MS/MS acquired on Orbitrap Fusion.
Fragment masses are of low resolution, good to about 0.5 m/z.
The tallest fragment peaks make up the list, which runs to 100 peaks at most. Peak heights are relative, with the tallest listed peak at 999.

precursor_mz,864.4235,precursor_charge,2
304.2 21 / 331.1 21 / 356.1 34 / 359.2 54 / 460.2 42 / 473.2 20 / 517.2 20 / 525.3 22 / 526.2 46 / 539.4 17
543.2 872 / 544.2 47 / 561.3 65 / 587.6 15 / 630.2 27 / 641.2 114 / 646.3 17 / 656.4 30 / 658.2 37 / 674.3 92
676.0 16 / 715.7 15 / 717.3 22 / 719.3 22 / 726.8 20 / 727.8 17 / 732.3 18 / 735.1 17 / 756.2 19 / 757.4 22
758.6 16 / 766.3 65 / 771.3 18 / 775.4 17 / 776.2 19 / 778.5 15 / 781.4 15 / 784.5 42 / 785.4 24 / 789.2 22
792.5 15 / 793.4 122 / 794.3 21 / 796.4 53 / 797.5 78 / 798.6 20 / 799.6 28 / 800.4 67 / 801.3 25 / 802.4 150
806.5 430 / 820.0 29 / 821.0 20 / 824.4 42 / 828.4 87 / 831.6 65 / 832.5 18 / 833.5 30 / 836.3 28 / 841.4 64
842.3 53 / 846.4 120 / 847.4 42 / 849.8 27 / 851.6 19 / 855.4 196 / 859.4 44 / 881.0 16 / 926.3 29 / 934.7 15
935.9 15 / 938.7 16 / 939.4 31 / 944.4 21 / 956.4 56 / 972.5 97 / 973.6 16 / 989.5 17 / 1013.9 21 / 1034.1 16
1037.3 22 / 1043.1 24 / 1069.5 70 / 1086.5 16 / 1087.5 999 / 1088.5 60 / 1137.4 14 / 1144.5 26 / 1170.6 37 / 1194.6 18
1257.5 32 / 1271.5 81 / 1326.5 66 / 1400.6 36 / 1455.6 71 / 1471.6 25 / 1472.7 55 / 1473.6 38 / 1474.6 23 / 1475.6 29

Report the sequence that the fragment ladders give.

Charge 2+ and m/z 864.4235 put the neutral mass of the precursor at 1726.832 Da.

Stepping through the y ions from the C-terminus, beginning from water plus a proton (19.018):
y2 304.2: +285.2 = maybe E + R, or V + W; order not shown
y(n) 641.2: +337.0 = a gap that this step does not resolve
y(n) 926.3: +285.1 = maybe E + R, or V + W; order not shown
Subtract the last y ion from the whole peptide (MH+): 801.5 = a gap that this step does not resolve

b series, read from the N-terminus, starting from a proton (1.007):
b1 359.2: +358.2 = E with the terminal +229.16
b2 460.2: +101.0 = T
b3 561.3: +101.1 = T
b4 674.3: +113.0 = L/I
b5 802.4: +128.1 = Q
b6 859.4: +57.0 = G
b7 972.5: +113.1 = L/I
b8 1087.5: +115.0 = D
b9 1144.5: +57.0 = G
b10 1257.5: +113.0 = L/I
Gap between the last b ion and the whole peptide (MH+, less water): 452.3 = a gap that this step does not resolve

Given the precursor mass, the b ion at 1257.5 and the y ion at 304.2 break bonds that are 167.1 apart: a gap that this step does not resolve

These steps get as far as (tmt)-ETTLQGLDGL{167.1}{285.2}, leaving the gaps open. Mass does not tell L from I, so L stands for either.

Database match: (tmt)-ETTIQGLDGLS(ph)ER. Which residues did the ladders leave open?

The gap of 167.1 is S(ph), calculated 166.998.
The gap of 285.2 is ER, calculated 285.144.
Peptide mass: 1726.834 Da (calculated).

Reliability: 0.99
Annotation: 304.2 y2; 641.2 y5; 926.3 y8; 359.2 b1; 460.2 b2; 561.3 b3; 674.3 b4; 802.4 b5; 859.4 b6; 972.5 b7; 1087.5 b8; 1144.5 b9; 1257.5 b10; 658.2 y6-H3PO4; 771.3 y7-H3PO4; 828.4 y8-H3PO4; 956.4 y9-H3PO4; 1037.3 y9-NH3; 1170.6 y11-H3PO4; 1271.5 y12-H3PO4; 656.4 b4-H2O; 784.5 b5-H2O; 841.4 b6-H2O; 1326.5 b11-H3PO4; 1455.6 b12-H3PO4; 331.1 a1; 944.4 a7; 543.2 y5-H3PO4 or b3-H2O; 855.4 precursor-H2O 2+; 973.6 b7 isotope; 1088.5 b8 isotope